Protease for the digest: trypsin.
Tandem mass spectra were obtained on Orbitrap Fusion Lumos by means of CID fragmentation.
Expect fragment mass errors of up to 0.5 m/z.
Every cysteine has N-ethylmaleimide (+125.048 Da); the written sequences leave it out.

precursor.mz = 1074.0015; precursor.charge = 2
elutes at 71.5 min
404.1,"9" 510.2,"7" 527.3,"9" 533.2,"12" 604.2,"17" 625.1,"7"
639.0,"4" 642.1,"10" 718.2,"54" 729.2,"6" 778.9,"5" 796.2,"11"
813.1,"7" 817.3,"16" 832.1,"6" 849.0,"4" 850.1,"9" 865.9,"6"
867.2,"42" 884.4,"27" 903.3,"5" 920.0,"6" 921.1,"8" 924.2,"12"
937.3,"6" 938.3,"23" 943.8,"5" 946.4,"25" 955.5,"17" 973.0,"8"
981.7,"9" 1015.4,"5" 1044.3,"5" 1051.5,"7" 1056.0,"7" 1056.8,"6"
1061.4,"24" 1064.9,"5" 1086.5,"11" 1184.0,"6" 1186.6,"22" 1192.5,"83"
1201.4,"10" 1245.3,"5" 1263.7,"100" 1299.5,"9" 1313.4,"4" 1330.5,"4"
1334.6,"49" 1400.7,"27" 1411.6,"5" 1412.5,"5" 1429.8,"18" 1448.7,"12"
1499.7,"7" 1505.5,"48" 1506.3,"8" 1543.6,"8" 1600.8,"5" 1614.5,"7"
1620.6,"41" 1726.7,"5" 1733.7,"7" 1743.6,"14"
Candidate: ALDNLDGNAAMDEVNAEGSLK
Certainty: 99%
Modifications: none; Precursor error: +1.7 ppm; Intensity explained: 80%; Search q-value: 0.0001; Observed mass: 2145.988 Da
Labelled peaks:
404.1	y4
533.2	y5
604.2	y6
718.2	y7
817.3	y8
946.4	y9
1061.4	y10
1192.5	y11
1263.7	y12
1334.6	y13
1448.7	y14
1505.5	y15
1620.6	y16
1733.7	y17
924.2	y18^2+
981.7	y19^2+
527.3	b5
642.1	b6
813.1	b8
884.4	b9
955.5	b10
1086.5	b11
1201.4	b12
1330.5	b13
1543.6	b15
1614.5	b16
1743.6	b17
1044.3	y10-NH3
1245.3	y12-H2O
973.0	y19-H2O^2+
510.2	b5-NH3
625.1	b6-NH3
796.2	b8-NH3
937.3	b10-H2O
938.3	b10-NH3
1313.4	b13-NH3
1411.6	b14-H2O
1412.5	b14-NH3
1726.7	b17-NH3
867.2	y17^2+ or b9-NH3
1064.9	precursor-H2O^2+